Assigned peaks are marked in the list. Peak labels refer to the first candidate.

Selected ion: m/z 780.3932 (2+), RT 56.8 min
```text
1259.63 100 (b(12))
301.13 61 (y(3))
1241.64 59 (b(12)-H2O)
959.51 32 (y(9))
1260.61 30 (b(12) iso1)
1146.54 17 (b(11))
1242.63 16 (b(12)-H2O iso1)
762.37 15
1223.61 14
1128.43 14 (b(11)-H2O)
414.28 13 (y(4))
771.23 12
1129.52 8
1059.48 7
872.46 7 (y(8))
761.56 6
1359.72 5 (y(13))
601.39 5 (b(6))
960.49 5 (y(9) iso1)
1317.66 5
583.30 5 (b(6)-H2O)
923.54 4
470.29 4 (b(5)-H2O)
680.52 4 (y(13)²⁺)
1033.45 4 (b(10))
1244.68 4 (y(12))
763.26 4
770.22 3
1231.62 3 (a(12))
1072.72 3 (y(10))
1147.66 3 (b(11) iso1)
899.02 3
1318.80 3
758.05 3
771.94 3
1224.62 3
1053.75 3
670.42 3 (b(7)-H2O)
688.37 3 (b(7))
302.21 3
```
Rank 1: SIDDGLSTDEIIPGK (prob. 99%)
Modified residues: none
Molecular formula: C66H110N16O27
Calculated monoisotopic mass: 1558.7726 Da
Backbone bonds with an ion: 8 of 14
Protein match: L-serine dehydratase (sdaB, Q17ZW7)
Location: 170-184
Species: Clostridioides difficile
Precursor neutral mass: 1558.772 Da

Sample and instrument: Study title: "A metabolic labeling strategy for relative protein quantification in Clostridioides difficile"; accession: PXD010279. The sample analysed here came from Clostridioides difficile 630. The digesting enzyme was trypsin. Instrument and fragmentation method: LTQ Orbitrap Velos, CID. Expect fragment mass errors of up to 0.5 m/z.